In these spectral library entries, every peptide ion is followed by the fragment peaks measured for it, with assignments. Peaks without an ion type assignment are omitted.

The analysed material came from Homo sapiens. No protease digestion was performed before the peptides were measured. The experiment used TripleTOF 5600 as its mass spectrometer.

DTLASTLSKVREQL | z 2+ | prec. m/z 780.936
1160.666 | 100 "y10"
859.494 | 59 "y7"
1231.706 | 52 "y11"
1073.637 | 41 "y9"
312.160 | 26 "b3-H2O"
972.584 | 21 "y8"
330.163 | 21 "b3"
644.373 | 19 "y5"
616.349 | 15 "y11++"
841.488 | 15 "y7-H2O"
1344.784 | 11 "y12"
545.300 | 9 "y4"
401.199 | 8 "b4"
1445.831 | 6 "y13"
1142.640 | 6 "y10-H2O"
Probability: 0.99

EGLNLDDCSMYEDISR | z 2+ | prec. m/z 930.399
1333.516 | 100 "y11"
1446.588 | 54 "y12"
1218.486 | 38 "y10"
1103.460 | 31 "y9"
375.240 | 29 "y3"
1000.440 | 27 "y8"
262.150 | 24 "y2"
782.367 | 23 "y6"
490.263 | 20 "y4"
509.267 | 16 "b5-H2O"
619.306 | 15 "y5"
1315.501 | 15 "y11-H2O"
396.180 | 14 "b4-H2O"
282.144 | 10 "b3-H2O"
521.224 | 9 "YEDI internal"
642.307 | 9 "b6"
414.198 | 9 "b4"
765.356 | 8 "y6-NH3"
Probability: 0.99